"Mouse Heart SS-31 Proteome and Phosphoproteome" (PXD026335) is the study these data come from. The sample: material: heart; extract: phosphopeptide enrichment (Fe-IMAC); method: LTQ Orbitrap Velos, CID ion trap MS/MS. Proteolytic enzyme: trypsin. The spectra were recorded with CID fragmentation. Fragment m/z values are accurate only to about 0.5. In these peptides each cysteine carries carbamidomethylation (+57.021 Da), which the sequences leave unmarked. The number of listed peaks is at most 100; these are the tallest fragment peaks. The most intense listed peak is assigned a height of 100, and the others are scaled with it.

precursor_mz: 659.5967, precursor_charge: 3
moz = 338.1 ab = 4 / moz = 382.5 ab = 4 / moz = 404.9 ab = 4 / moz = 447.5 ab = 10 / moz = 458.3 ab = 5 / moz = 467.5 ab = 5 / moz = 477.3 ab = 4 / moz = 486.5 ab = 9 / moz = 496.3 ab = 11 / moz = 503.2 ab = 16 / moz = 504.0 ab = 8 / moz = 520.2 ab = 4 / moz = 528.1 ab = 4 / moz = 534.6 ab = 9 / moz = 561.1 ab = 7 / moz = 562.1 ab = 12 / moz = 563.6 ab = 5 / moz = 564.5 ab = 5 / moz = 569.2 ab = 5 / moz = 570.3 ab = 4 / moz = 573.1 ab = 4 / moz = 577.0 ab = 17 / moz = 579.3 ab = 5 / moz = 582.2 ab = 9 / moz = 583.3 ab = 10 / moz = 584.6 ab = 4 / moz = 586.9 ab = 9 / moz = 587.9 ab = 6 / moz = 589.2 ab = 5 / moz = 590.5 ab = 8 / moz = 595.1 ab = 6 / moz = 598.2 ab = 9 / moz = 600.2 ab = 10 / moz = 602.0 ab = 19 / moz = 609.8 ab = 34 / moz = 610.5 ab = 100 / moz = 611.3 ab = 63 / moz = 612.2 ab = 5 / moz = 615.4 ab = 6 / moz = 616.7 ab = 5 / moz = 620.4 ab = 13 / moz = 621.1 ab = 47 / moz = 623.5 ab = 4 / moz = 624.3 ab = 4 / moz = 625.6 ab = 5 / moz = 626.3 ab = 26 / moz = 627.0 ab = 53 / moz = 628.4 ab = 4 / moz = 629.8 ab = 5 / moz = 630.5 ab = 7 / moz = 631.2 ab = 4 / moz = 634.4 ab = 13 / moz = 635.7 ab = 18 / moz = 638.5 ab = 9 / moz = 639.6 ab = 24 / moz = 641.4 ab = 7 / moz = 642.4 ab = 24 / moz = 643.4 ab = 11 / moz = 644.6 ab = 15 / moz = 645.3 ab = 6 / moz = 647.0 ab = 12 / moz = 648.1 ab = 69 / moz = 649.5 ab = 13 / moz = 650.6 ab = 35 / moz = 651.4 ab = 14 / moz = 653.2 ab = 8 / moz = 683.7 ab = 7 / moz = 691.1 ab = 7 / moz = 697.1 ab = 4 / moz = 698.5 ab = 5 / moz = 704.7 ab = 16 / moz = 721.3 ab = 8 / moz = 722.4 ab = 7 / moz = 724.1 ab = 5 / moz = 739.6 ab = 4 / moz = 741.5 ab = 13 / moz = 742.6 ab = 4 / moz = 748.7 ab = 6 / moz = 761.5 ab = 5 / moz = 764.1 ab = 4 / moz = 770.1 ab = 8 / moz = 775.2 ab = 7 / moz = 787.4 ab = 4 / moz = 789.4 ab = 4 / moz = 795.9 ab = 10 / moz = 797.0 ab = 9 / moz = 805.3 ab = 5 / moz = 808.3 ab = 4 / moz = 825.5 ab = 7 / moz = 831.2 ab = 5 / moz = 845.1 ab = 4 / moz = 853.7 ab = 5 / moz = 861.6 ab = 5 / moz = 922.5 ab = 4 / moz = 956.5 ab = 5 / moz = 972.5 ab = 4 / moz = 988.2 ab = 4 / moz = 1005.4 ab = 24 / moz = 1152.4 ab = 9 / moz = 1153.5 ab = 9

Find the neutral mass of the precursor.
A neutral mass of 1975.768 Da follows from (m/z − 1.00728) × 3.

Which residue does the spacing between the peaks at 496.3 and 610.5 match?
Subtraction gives 114.2, which matches the residue mass of asparagine (N) (114.0).

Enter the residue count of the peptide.
The peptide is 17 residues long.

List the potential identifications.
[-17.0265]-QPEDESHQAFSQNGS[+79.9663]PR
Estimated confidence: good, 90%

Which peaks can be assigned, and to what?
496.3 (y4), 610.5 (y5), 825.5 (y7), 972.5 (y8), 590.5 (y15³⁺), 338.1 (b3), 582.2 (b5), 1005.4 (b9), 1152.4 (b10), 577.0 (b10²⁺), 620.4 (b11²⁺), 741.5 (b13²⁺), 770.1 (b14²⁺), 649.5 (y12-H3PO4²⁺), 503.2 (b9²⁺ or y13-H2O³⁺), 627.0 (prec-H3PO4³⁺)

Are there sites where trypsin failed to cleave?
Zero.